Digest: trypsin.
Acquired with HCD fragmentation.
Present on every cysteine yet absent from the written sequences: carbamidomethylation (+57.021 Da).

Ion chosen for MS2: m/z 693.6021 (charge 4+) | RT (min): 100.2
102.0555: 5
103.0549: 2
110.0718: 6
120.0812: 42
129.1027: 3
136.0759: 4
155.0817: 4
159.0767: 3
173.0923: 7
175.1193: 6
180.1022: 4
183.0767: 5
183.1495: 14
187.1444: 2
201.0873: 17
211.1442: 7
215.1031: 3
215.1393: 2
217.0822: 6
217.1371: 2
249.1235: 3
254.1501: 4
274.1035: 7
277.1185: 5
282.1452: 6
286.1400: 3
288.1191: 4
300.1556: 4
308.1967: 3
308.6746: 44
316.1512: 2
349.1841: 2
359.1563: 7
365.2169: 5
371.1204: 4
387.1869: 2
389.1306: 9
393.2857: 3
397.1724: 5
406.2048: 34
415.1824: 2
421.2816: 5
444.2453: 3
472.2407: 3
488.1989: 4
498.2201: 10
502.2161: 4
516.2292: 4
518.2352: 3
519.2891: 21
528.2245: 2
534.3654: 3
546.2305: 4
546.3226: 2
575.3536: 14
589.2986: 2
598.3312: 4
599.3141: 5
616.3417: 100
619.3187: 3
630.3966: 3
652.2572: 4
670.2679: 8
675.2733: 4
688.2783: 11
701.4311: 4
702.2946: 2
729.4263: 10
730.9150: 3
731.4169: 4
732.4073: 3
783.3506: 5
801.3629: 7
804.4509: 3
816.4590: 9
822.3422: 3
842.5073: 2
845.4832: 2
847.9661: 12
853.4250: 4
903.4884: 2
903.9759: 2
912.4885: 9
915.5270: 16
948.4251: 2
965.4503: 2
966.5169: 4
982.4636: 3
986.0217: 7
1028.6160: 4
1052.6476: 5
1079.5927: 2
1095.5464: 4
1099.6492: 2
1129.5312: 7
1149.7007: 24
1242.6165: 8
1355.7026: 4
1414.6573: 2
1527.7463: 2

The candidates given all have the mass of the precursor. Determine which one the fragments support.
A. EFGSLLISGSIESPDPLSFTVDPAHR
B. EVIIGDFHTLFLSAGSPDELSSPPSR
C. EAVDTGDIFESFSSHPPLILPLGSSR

(C)

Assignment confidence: 0.99
Fragment assignments: y6 at 616.3417, y6 2+ at 308.6746, imm F at 120.0812, y4 at 406.2048, y11 at 1149.7007, y5 at 519.2891, b2 at 201.0873, y11 2+ at 575.3536, internal PL-CO at 183.1495, y16 2+ at 847.9661, b7 at 688.2783, b5-H2O at 498.2201, y7 at 729.4263, internal DTGD at 389.1306, y17 2+ at 912.4885, b7-H2O at 670.2679, y18 2+ at 986.0217, b8 at 801.3629, a2 at 173.0923, internal PL at 211.1442, internal DTG at 274.1035, internal DT at 217.0822, y1 at 175.1193, imm H at 110.0718, b3-H2O at 282.1452, b8-H2O at 783.3506, internal PPLI at 421.2816, a1 at 102.0555, b2-H2O at 183.0767, internal FE at 277.1185, y7 2+ at 365.2169, y10 at 1052.6476, b4-H2O at 397.1724, y6-NH3 at 599.3141, y6-H2O at 598.3312, y14 2+ iso1 at 731.4169, b3 at 300.1556, b5 at 516.2292, internal VD at 215.1031, y15 2+ at 804.4509, internal PPLIL at 534.3654, y14 2+ at 730.9150, internal PPL at 308.1967, internal FE-CO at 249.1235, internal TG at 159.0767, internal AVD at 286.1400, a4 at 387.1869, y8 at 842.5073, b4 at 415.1824, y3 at 349.1841, b9 at 948.4251, y17-NH3 2+ at 903.9759, b18 2+ at 965.4503, y17-H2O 2+ at 903.4884, internal VDT at 316.1512